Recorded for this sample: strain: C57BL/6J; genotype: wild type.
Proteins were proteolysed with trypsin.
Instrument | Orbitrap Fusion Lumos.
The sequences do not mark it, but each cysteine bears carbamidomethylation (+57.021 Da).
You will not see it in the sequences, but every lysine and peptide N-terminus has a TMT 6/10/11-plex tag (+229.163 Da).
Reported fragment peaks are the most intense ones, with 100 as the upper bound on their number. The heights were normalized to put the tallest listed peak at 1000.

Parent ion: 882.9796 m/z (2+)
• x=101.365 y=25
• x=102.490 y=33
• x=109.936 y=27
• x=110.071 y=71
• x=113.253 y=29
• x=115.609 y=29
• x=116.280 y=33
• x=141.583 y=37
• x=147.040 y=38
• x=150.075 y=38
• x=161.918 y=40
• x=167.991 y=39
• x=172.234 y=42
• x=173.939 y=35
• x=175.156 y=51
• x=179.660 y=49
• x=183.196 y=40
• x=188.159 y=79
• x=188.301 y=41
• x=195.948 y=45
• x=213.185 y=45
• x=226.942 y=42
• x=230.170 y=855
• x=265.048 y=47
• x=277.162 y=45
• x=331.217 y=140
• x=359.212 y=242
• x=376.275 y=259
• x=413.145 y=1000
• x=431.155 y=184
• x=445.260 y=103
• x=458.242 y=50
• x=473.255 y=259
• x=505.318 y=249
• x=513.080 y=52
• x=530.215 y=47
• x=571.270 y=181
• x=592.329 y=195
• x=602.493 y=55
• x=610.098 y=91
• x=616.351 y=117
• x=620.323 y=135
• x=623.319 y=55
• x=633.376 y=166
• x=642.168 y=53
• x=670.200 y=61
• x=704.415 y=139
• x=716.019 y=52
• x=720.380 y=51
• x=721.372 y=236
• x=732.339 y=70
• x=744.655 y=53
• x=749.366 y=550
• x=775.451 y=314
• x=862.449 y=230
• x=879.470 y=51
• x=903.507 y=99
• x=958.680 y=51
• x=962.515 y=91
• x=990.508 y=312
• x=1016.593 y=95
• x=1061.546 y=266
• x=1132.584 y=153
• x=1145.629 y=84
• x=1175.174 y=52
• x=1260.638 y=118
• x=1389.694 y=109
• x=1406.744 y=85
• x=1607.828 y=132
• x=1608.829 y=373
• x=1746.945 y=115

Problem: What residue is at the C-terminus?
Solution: Lysine (K).

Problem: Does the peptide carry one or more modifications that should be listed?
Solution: No, there is none to report.

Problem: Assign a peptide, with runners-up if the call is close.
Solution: ENFELQAAQEK
Reliability: confident

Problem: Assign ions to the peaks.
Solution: whole tag 230.170; a1 331.217; b1 359.212; y1 376.275; a2 445.260; b2 473.255; y2 505.318; a3 592.329; y3-17 616.351; b3 620.323; y3 633.376; y4 704.415; a4 721.372; b4-17 732.339; b4 749.366; y5 775.451; b5 862.449; y6 903.507; a6 962.515; b6 990.508; y7 1016.593; b7 1061.546; b8 1132.584; y8 1145.629; b9 1260.638; b10 1389.694; y10 1406.744

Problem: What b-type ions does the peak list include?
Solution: b1, b2, b3, b4, b5, b6, b7, b8, b9 and b10.

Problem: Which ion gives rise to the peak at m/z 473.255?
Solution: The peak at m/z 473.255 is assigned to b2, which represents the first 2 residues (EN), charge 1+.

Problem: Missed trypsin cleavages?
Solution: Zero missed sites.

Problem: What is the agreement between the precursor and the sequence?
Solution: Calculated m/z: 882.9803; error: -0.7 ppm.